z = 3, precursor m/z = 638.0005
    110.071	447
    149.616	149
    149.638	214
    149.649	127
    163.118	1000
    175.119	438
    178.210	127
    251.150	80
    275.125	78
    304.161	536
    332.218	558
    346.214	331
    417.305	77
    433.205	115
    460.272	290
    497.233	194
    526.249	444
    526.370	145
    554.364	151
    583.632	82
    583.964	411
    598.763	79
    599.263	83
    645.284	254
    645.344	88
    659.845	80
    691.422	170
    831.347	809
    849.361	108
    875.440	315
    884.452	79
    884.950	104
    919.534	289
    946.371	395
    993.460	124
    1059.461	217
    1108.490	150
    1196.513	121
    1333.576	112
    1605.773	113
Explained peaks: no assignments
Match: none found

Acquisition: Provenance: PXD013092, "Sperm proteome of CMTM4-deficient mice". Biological source: Mus musculus. Proteolysis: trypsin. The measurements were made on Q Exactive.